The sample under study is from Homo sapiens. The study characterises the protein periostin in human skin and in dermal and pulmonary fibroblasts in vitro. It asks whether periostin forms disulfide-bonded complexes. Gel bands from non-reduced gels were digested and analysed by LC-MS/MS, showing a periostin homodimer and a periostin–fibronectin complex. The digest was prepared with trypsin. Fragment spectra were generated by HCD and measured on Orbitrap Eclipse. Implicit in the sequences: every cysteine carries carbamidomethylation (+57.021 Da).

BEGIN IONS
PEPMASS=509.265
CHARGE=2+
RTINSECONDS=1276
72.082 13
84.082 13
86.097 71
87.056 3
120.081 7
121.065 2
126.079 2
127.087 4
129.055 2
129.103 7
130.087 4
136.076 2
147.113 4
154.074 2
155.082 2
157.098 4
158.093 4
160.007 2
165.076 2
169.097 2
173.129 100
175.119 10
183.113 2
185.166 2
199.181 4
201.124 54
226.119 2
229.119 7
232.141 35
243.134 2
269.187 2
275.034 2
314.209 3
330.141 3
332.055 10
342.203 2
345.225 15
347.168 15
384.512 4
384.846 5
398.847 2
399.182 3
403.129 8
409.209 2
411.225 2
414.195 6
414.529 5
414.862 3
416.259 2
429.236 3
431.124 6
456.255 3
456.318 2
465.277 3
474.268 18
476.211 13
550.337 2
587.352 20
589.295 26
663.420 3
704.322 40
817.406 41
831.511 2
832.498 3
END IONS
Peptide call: ISLDDEGIR (confidence 0.60) or ISDLDEGIR (confidence 0.15)
These differ by one swap of neighbours.
Annotation for the first candidate: 173.129 = a2; 86.097 = immonium L/I; 201.124 = b2; 817.406 = y7; 704.322 = y6; 589.295 = y5; 474.268 = y4; 345.225 = y3; 175.119 = y1; 229.119 = internal-LD; 158.093 = y1-NH3; 429.236 = b4; 456.255 = y4-H2O; 314.209 = b3; 409.209 = y7++; 411.225 = b4-H2O; 183.113 = b2-H2O